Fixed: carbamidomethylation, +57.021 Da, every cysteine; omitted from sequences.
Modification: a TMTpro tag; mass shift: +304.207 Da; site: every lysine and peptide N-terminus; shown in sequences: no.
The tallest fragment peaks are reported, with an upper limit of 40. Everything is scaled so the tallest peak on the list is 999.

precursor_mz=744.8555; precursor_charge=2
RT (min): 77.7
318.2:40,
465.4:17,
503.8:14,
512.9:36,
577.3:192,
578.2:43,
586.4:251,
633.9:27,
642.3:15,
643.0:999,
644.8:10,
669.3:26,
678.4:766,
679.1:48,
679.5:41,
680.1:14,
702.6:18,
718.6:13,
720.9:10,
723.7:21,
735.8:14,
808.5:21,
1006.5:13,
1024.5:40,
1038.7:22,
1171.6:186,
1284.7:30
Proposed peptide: SGETEDTFIAD - highly likely
Chemical formula: C57[13C]7H98N12[15N]2O26; Theoretical neutral mass: 1487.6952 Da; Matched intensity: 11%; Residues the ladder does not order: S1-E5, D6-T7, A10-D11
What each peak is:
| m/z | ion |
|---|---|
| 318.2 | y3 |
| 808.5 | b5 |
| 1006.5 | b7-H2O |
| 1024.5 | b7 |
| 1171.6 | b8 |
| 1284.7 | b9 |

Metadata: The sample was obtained from Mus musculus. enzyme=trypsin. The measurements used Orbitrap Eclipse as the mass spectrometer and CID for fragmentation. Fragment m/z values are accurate only to about 0.5.